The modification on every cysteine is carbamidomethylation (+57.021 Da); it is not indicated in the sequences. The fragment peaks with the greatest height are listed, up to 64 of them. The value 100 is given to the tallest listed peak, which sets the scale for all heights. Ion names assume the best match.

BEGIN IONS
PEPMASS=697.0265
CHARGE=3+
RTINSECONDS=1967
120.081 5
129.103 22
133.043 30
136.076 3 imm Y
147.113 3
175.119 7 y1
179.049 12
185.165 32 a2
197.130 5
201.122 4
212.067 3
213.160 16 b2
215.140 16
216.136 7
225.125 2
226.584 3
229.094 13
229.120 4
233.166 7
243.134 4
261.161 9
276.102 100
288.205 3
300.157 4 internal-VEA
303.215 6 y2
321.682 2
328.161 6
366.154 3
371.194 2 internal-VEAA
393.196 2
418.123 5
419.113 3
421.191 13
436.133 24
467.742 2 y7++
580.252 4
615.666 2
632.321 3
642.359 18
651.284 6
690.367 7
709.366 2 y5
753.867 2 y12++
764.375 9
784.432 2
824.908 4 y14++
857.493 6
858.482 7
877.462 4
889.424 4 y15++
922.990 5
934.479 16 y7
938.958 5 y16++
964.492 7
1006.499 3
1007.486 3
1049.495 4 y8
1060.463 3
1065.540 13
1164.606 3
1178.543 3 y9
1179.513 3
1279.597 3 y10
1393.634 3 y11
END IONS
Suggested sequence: VIVEAALNTEDPQYQDKR (0.99)
Mods: none; Share of listed intensity explained: 22%; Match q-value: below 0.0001; Measured neutral mass: 2088.058 Da; Order not fixed by the main ion series: V1-I2, P12-Q13, Y14-D16
Likely also present: NNVTSIIAGCTSR, 2+, precursor 696.85. Ions: b2 = 229.094, b3 = 328.161, y5 = 580.252, y7 = 764.375, y8 = 877.462, y9 = 964.492, y10 = 1065.540, y11 = 1164.606

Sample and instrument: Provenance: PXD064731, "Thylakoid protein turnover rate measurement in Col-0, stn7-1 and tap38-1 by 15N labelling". The sample was obtained from Arabidopsis thaliana. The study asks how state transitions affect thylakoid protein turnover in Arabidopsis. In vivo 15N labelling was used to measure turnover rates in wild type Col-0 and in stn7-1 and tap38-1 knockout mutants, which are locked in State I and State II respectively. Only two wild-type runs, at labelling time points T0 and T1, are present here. Sample details: strain: Col-0; genotype: wild type; treatment: 15N metabolic labelling. Protein digestion was performed with trypsin. Tandem mass spectra were obtained on Orbitrap Exploris 240 by means of HCD fragmentation.